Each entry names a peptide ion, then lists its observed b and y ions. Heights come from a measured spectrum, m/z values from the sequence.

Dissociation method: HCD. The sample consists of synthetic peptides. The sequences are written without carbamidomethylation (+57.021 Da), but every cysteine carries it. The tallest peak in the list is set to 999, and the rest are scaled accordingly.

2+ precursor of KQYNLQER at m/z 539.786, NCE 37
175.119, 224 = y1
257.161, 62 = b2
304.162, 64 = y2
420.224, 22 = b3
432.220, 112 = y3
475.738, 7 = y7^2
545.304, 123 = y4
647.351, 12 = b5
659.347, 283 = y5
822.410, 999 = y6
904.452, 5 = b7
950.469, 624 = y7

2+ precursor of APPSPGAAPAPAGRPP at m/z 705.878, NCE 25
116.071, 19 = y1
169.097, 303 = b2
213.123, 85 = y2
266.150, 73 = b3
353.182, 297 = b4
426.246, 34 = y4
529.791, 333 = y12^2
578.293, 91 = b7
594.336, 88 = y6
599.820, 70 = b14^2
621.833, 367 = y14^2
649.330, 344 = b8
670.359, 999 = y15^2
762.426, 500 = y8
817.420, 82 = b10
833.463, 119 = y9
904.500, 32 = y10
961.521, 41 = y11
1058.574, 459 = y12
1145.606, 85 = y13
1198.633, 52 = b14
1242.659, 551 = y14

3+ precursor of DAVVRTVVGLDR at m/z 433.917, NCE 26
175.119, 82 = y1
187.071, 198 = b2
202.119, 4 = y3^2
230.629, 4 = y4^2
271.158, 2 = b5^2
280.164, 30 = y5^2
286.140, 51 = b3
290.146, 32 = y2
321.682, 16 = b6^2
371.216, 9 = b7^2
385.208, 5 = b4
403.230, 29 = y3
458.272, 86 = y8^2
460.251, 318 = y4
507.806, 699 = y9^2
541.309, 15 = b5
557.341, 999 = y10^2
559.320, 224 = y5
592.859, 30 = y11^2
642.357, 67 = b6
658.388, 13 = y6
741.425, 95 = b7
759.436, 20 = y7
840.494, 22 = b8
897.515, 3 = b9

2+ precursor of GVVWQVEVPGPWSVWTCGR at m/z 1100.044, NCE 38
157.097, 23 = b2
175.119, 67 = y1
232.140, 25 = y2
256.166, 105 = b3
392.171, 28 = y3
442.245, 93 = b4
493.219, 92 = y4
570.303, 99 = b5
669.372, 65 = b6
679.298, 128 = y5
865.398, 33 = y7
897.483, 32 = b8
1205.552, 37 = y10
1302.605, 999 = y11
1401.673, 120 = y12
1530.716, 82 = y13

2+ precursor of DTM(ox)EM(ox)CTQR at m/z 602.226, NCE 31
175.119, 349 = y1
217.082, 264 = b2
303.178, 285 = y2
356.149, 77 = y5^2
404.225, 119 = y3
494.188, 393 = y7^2
564.256, 807 = y4
711.291, 663 = y5
840.334, 999 = y6
987.369, 150 = y7

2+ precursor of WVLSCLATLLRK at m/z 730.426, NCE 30
147.113, 102 = y1
286.155, 669 = b2
399.239, 84 = b3
416.298, 75 = y3
531.310, 69 = y9^2
587.852, 419 = y10^2
630.430, 92 = y5
637.387, 77 = y11^2
701.467, 101 = y6
814.551, 212 = y7
974.582, 246 = y8
1061.614, 636 = y9
1174.698, 999 = y10

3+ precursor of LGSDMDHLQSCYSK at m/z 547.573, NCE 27
147.113, 78 = y1
171.113, 126 = b2
234.145, 33 = y2
258.145, 43 = b3
504.212, 15 = b5
511.740, 51 = y8^2
557.239, 21 = y4
569.253, 42 = y9^2
634.774, 89 = y10^2
644.271, 49 = y5
692.287, 80 = y11^2
735.803, 430 = y12^2
764.314, 999 = y13^2
772.329, 51 = y6
885.413, 34 = y7
1022.472, 22 = y8
1137.499, 17 = y9

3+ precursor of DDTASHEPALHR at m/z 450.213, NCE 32
156.593, 20 = y2^2
175.119, 161 = y1
213.135, 16 = y3^2
231.061, 216 = b2
297.180, 111 = y5^2
312.178, 128 = y2
332.109, 35 = b3
425.262, 135 = y3
430.230, 155 = y7^2
473.746, 200 = y8^2
496.299, 120 = y4
509.265, 164 = y9^2
559.789, 211 = y10^2
593.352, 999 = y5
617.302, 36 = y11^2
627.237, 14 = b6
722.394, 255 = y6
756.279, 37 = b7
859.453, 41 = y7
946.485, 45 = y8